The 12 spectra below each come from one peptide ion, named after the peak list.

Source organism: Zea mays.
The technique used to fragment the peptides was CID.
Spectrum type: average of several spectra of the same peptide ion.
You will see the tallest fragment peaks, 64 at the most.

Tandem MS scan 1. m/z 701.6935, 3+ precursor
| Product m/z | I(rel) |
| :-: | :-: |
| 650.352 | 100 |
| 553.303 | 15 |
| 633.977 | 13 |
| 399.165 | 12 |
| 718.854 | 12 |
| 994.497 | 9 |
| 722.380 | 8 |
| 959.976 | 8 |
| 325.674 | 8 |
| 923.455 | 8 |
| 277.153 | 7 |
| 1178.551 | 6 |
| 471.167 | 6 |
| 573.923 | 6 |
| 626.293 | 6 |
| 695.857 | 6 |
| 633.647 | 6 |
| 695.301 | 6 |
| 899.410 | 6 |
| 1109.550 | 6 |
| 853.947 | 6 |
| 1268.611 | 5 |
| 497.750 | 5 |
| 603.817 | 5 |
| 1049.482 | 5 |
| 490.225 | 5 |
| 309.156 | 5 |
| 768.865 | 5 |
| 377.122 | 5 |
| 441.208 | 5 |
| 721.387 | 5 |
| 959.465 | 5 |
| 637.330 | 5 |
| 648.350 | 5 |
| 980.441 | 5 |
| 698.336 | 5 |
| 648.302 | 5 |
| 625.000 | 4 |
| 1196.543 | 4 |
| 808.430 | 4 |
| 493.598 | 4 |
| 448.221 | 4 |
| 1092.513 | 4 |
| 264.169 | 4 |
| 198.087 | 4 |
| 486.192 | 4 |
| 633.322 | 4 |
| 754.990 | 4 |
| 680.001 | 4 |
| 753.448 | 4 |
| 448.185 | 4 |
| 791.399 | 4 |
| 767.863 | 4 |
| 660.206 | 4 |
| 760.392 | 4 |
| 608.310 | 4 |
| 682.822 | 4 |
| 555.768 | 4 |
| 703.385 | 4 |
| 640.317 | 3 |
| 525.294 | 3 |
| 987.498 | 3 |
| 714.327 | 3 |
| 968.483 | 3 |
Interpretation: SVPDWLNSPIWSAPPPSPR - 90%
Chemical formula: C98H143N25O27; Calculated monoisotopic mass: 2102.0585 Da; Bond coverage: 7 of 18
Peak assignments:
650.35 → y6
553.30 → y5
399.17 → internal-PDW
994.50 → y9
325.67 → y6 2+
277.15 → y5 2+
899.41 → b8
1109.55 → b10
497.75 → y9 2+
721.39 → y7
637.33 → y12-H2O 2+
698.34 → b6
808.43 → y8
1092.51 → b10-NH3
633.32 → y6-NH3
791.40 → y8-NH3
703.39 → y7-H2O

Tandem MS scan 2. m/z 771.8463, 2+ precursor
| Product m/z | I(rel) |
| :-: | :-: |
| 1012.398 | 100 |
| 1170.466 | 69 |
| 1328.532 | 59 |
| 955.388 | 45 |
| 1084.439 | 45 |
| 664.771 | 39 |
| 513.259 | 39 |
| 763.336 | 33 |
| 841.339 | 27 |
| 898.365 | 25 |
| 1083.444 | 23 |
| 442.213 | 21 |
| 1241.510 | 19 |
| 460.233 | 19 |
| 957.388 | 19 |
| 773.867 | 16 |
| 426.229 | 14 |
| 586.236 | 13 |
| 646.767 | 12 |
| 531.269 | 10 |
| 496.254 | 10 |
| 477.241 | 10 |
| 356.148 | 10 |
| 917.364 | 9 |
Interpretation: TISASAGGGAYC(+57.02)N(+0.98)GQK - 90% / TISASAGGGAYC(+57.02)NGQ(+0.98)K - 5%
The site of the modification is ambiguous.
Chemical formula: C62H99N19O25S; Calculated monoisotopic mass: 1541.6780 Da; Bond coverage: 8 of 15
Peak assignments (top candidate):
1012.40 → y10
1170.47 → y12
1328.53 → y14
955.39 → y9
664.77 → y14 2+
513.26 → b6-H2O
841.34 → y7
898.37 → y8
1083.44 → y11
1241.51 → y13
460.23 → b5
531.27 → b6

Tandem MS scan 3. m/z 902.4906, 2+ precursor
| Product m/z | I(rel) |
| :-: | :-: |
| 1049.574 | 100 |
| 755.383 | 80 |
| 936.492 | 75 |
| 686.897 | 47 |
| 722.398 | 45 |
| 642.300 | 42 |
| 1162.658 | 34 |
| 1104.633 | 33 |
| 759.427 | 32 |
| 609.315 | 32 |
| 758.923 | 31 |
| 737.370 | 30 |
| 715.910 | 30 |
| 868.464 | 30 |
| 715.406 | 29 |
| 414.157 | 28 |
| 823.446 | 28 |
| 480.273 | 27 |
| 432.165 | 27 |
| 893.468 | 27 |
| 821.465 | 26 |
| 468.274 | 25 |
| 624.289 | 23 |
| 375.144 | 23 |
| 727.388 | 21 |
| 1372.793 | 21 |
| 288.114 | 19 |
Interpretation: SAESGPLLLDVLEGYLK - 99%
Chemical formula: C82H134N18O27; Calculated monoisotopic mass: 1802.9666 Da; Bond coverage: 11 of 16
Peak assignments:
1049.57 → y9
755.38 → b8
936.49 → y8
686.90 → y12 2+
722.40 → y6
642.30 → b7
1162.66 → y10
759.43 → y14 2+ 13C
609.32 → y5
758.92 → y14 2+
737.37 → b8-H2O
715.91 → y13 2+ 13C
868.46 → b9
715.41 → y13 2+
414.16 → b5-H2O
823.45 → y15 2+
480.27 → y4
432.17 → b5
893.47 → precursor-H2O 2+
821.47 → y7
624.29 → b7-H2O
375.14 → b4
727.39 → a8
1372.79 → y12
288.11 → b3

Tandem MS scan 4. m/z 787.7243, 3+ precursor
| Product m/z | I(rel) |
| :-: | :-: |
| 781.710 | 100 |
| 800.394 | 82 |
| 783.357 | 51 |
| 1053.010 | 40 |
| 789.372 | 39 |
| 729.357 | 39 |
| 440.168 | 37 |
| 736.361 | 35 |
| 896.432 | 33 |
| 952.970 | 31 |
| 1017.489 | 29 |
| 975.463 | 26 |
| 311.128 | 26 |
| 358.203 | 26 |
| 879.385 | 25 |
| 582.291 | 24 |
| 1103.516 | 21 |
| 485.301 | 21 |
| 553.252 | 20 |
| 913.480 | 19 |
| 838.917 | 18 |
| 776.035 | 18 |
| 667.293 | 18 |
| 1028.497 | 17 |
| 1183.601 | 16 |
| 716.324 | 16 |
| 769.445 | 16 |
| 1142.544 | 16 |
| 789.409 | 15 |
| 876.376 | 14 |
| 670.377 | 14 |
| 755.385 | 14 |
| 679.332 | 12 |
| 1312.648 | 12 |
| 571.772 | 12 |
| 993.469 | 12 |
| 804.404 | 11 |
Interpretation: QQAEIDAHIGGVNDIAFSHPNK - 99%
Chemical formula: C102H157N31O34; Calculated monoisotopic mass: 2360.1509 Da; Bond coverage: 12 of 21
Peak assignments:
781.71 → precursor-H2O 3+
800.39 → y7
1053.01 → y20 2+
729.36 → y6
440.17 → b4-NH3
896.43 → y17 2+
952.97 → y18 2+
1017.49 → y19 2+
311.13 → b3-NH3
358.20 → y3
582.29 → y5
553.25 → b5-NH3
913.48 → y8
838.92 → y16 2+
667.29 → b6-H2O
1028.50 → y9
716.32 → b14-NH3 2+
1142.54 → y10
876.38 → b8-NH3
571.77 → y10 2+
993.47 → b19-H2O 2+

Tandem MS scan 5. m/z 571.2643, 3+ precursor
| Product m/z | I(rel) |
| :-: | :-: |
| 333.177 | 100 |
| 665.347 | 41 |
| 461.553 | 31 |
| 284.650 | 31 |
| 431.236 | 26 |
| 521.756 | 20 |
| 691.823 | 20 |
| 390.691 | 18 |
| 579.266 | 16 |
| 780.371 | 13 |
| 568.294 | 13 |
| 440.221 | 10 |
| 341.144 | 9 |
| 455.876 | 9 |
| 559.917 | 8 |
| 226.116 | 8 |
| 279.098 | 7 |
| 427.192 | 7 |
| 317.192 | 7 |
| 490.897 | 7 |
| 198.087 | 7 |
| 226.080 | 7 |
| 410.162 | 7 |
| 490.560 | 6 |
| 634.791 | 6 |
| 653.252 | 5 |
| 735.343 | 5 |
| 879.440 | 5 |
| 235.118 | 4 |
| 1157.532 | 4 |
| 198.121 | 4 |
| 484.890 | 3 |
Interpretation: QNSPQDYVDPHNAAR - 99%
Chemical formula: C71H106N24O26; Calculated monoisotopic mass: 1710.7710 Da; Bond coverage: 11 of 14
Peak assignments:
333.18 → y6 2+
665.35 → y6
461.55 → y12 3+
284.65 → y5 2+
431.24 → y4
521.76 → y9 2+
691.82 → y12 2+
390.69 → y7 2+
579.27 → y10 2+
780.37 → y7
568.29 → y5
440.22 → y8 2+
341.14 → internal-PQD
226.12 → internal-PQ
279.10 → internal-DY
427.19 → b4
317.19 → y3
490.90 → y13 3+ 13C
226.08 → b2-NH3
410.16 → b4-NH3
490.56 → y13 3+
634.79 → y11-NH3 2+
653.25 → b6-NH3
735.34 → y13 2+
879.44 → y8
235.12 → internal-PH
1157.53 → y10
198.12 → internal-PQ-CO

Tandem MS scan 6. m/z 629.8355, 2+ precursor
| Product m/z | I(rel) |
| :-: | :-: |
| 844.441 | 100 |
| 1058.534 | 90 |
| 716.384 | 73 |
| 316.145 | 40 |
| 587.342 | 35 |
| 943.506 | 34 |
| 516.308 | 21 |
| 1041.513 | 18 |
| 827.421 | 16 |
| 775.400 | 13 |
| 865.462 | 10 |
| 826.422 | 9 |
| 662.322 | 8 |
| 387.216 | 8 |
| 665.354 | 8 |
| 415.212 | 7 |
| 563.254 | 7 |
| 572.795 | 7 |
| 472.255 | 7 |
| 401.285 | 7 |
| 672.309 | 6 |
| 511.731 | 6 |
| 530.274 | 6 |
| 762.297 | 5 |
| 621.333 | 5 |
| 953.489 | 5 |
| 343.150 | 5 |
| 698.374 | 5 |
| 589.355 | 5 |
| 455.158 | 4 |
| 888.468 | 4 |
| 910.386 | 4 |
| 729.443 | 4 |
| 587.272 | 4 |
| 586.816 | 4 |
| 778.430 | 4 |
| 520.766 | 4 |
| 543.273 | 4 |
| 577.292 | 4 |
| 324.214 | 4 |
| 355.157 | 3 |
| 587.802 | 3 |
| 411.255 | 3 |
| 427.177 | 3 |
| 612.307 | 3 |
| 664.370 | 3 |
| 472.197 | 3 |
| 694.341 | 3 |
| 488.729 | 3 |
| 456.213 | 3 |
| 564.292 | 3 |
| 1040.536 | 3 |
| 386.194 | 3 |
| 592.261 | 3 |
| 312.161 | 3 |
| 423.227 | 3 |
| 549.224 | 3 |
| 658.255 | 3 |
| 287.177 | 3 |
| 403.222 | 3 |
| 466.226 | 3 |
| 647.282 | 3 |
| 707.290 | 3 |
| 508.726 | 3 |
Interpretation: SIDVQEADILR - 99%
Chemical formula: C53H91N15O20; Calculated monoisotopic mass: 1257.6565 Da; Bond coverage: 7 of 10
Peak assignments:
844.44 → y7
1058.53 → y9
716.38 → y6
316.15 → b3
587.34 → y5
943.51 → y8
516.31 → y4
1041.51 → y9-NH3
827.42 → y7-NH3
826.42 → y7-H2O
387.22 → a4
415.21 → b4
472.26 → y8 2+
401.29 → y3
672.31 → b6
698.37 → y6-H2O
520.77 → y9-H2O 2+
543.27 → b5
472.20 → internal-DVQE

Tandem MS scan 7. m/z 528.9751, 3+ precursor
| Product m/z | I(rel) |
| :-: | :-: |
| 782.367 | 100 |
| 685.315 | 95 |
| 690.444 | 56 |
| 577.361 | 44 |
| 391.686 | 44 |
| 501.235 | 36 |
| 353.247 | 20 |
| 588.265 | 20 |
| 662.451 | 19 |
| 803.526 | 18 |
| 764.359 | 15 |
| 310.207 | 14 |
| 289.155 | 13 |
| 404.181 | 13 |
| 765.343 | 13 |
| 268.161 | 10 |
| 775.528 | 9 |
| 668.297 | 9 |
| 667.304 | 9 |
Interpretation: PVLPLGLLPPSPDGGR - 99%
Chemical formula: C73H121N19O20; Calculated monoisotopic mass: 1583.9035 Da; Bond coverage: 9 of 15
Peak assignments:
782.37 → y8
685.32 → y7
690.44 → b7
577.36 → b6
391.69 → y8 2+
501.24 → y5
588.27 → y6
662.45 → a7
803.53 → b8
764.36 → y8-H2O
310.21 → b3
289.16 → y3
404.18 → y4
765.34 → y8-NH3
268.16 → internal-PLG
775.53 → a8
667.30 → y7-H2O

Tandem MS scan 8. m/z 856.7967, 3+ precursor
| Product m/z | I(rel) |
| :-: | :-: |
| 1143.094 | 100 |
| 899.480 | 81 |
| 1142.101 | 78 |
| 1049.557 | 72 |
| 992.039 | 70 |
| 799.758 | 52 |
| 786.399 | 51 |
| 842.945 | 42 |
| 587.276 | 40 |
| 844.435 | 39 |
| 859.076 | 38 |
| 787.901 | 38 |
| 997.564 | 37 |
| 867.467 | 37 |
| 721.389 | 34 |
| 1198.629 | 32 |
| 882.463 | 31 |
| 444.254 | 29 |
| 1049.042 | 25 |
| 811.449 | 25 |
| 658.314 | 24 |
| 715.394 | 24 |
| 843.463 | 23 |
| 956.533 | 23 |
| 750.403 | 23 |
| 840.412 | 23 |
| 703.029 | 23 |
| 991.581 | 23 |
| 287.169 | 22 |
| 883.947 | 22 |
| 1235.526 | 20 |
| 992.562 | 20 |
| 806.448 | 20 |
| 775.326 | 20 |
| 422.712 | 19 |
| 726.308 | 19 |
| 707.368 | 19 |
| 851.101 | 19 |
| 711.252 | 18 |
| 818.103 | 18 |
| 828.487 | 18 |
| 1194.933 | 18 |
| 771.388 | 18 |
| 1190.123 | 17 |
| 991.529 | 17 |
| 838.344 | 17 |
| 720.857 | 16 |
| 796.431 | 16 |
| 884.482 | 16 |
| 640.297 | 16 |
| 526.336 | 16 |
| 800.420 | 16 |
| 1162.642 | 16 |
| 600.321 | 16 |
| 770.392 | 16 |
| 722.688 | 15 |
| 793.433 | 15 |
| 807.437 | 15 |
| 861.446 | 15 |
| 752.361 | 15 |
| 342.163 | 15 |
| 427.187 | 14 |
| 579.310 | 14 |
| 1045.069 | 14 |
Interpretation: TALWDAILLLC(+57.02)HQINVGYGGVVR - 90%
Chemical formula: C117H186N32O31S; Calculated monoisotopic mass: 2567.3682 Da; Bond coverage: 10 of 22
Peak assignments:
899.48 → y16 2+
1142.10 → y20 2+
786.40 → y14 2+
842.95 → y15 2+
587.28 → b5
997.56 → b9
1198.63 → y21 2+
1049.04 → y19 2+
658.31 → b6
806.45 → y8
707.37 → y7
851.10 → precursor-NH3 3+
771.39 → b7
1190.12 → y21-NH3 2+
991.53 → y18 2+
884.48 → b8
640.30 → b6-H2O

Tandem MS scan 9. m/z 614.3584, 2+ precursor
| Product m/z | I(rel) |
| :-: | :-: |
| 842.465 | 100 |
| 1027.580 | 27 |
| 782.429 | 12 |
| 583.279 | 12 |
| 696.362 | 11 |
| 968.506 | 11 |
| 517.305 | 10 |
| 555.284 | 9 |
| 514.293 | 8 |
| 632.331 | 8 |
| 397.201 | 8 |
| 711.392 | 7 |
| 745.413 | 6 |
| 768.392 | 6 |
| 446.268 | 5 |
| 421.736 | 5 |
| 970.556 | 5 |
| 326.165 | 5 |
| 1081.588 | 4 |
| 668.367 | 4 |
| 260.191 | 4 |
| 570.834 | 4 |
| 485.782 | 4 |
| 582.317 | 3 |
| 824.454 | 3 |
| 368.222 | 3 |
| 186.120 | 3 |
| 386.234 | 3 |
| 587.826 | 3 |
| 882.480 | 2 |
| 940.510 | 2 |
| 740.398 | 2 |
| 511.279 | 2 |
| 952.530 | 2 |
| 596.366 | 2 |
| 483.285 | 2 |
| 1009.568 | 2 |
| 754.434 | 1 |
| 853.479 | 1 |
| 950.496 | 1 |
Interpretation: SIGKPLDAWLK - 99%
Chemical formula: C58H94N14O15; Calculated monoisotopic mass: 1226.7023 Da; Bond coverage: 10 of 10
Peak assignments:
842.47 → y7
1027.58 → y9
782.43 → b8
583.28 → internal-PLDAW
696.36 → internal-PLDAWL
968.51 → b9
517.31 → y4
514.29 → y9 2+
632.33 → y5
397.20 → internal-PLDA
711.39 → b7
745.41 → y6
446.27 → y3
421.74 → y7 2+
970.56 → y8
326.17 → internal-PLD
1081.59 → b10
260.19 → y2
570.83 → y10 2+
485.78 → y8 2+
824.45 → y7-H2O
368.22 → b4-H2O
186.12 → internal-GK
386.23 → b4
940.51 → a9
596.37 → b6
483.29 → b5
1009.57 → y9-H2O
754.43 → a8
950.50 → b9-H2O

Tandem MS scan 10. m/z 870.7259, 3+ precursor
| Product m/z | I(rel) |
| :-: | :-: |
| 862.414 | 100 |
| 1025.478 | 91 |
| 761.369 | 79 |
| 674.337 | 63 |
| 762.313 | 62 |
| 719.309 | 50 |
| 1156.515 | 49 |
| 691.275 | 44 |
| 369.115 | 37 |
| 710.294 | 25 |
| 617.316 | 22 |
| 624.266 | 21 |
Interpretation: QPC(+57.02)PPQASDIC(+57.02)TVMYTSGTSGQPK - 90%
Chemical formula: C108H172N30O39S3; Calculated monoisotopic mass: 2609.1560 Da; Bond coverage: 6 of 23
Peak assignments:
862.41 → y9
1025.48 → y10
761.37 → y8
674.34 → y7
762.31 → b7-NH3
1156.52 → y11
691.28 → b6-NH3
369.12 → b3-NH3
617.32 → y6

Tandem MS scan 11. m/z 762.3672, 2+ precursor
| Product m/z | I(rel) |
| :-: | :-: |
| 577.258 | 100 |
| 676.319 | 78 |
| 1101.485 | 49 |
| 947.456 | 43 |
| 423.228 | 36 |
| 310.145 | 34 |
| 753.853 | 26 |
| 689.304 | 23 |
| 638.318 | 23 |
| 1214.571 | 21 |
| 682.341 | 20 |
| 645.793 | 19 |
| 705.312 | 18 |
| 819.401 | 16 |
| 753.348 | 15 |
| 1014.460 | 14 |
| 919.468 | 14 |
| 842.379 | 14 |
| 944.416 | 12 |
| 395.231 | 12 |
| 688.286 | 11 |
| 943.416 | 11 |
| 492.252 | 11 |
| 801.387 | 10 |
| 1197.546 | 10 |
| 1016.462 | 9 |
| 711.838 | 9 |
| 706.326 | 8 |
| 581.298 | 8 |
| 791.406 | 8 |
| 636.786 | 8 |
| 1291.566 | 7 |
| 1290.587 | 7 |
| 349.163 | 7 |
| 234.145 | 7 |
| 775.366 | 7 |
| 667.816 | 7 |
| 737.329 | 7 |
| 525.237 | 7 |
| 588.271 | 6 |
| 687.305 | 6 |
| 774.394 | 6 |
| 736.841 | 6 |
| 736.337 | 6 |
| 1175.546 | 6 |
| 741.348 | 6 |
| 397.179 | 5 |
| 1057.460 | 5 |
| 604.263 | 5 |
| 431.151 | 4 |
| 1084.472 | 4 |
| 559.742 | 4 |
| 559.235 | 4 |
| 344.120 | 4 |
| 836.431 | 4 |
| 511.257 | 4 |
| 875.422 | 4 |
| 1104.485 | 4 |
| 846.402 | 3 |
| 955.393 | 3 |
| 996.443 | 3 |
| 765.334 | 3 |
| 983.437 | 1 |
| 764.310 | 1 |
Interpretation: TAHISATHQPMDSK - 99%
Chemical formula: C63H102N20O22S; Calculated monoisotopic mass: 1522.7198 Da; Bond coverage: 12 of 13
Peak assignments:
577.26 → y5
676.32 → y12 2+
1101.49 → y10
947.46 → b9
423.23 → b4
310.15 → b3
753.85 → precursor-NH3 2+
689.30 → b13 2+
1214.57 → y11
682.34 → b7
645.79 → b12 2+
705.31 → y6
819.40 → b8
753.35 → precursor-H2O 2+
1014.46 → y9
919.47 → a9
842.38 → y7
944.42 → y8 13C
395.23 → a4
688.29 → y6-NH3
943.42 → y8
492.25 → b5-H2O
801.39 → b8-H2O
1197.55 → y11-NH3
711.84 → y13 2+
706.33 → y6 13C
581.30 → b6
791.41 → a8
636.79 → b12-H2O 2+
1290.59 → b12
349.16 → y3
234.15 → y2
667.82 → y12-NH3 2+
588.27 → b11 2+
687.31 → y6-H2O
1175.55 → b11
397.18 → internal-SATH
431.15 → internal-PMDS
1084.47 → y10-NH3
559.24 → y5-H2O
344.12 → internal-PMD
996.44 → y9-H2O

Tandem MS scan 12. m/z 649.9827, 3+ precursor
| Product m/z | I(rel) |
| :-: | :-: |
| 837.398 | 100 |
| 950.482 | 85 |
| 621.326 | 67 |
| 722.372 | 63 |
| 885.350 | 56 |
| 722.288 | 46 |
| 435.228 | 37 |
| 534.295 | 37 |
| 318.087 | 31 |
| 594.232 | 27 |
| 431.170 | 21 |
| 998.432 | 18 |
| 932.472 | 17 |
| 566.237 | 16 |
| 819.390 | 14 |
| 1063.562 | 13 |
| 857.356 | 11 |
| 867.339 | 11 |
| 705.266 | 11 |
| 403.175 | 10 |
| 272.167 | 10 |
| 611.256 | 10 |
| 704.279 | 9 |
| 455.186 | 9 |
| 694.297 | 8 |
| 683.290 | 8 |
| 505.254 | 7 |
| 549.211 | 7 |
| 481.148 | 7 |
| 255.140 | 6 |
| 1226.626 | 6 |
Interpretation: SDDLYQYILDTSVYPR - 99%
Chemical formula: C88H130N20O30; Calculated monoisotopic mass: 1946.9262 Da; Bond coverage: 12 of 15
Peak assignments:
837.40 → y7
950.48 → y8
621.33 → y5
722.37 → y6
885.35 → b7
722.29 → b6
435.23 → y3
534.30 → y4
318.09 → b3
594.23 → b5
431.17 → b4
998.43 → b8
932.47 → y8-H2O
566.24 → a5
819.39 → y7-H2O
1063.56 → y9
857.36 → a7
867.34 → b7-H2O
705.27 → b6-NH3
403.18 → a4
272.17 → y2
704.28 → b6-H2O
455.19 → internal-YQY
694.30 → a6
505.25 → internal-YILD
255.14 → y2-NH3
1226.63 → y10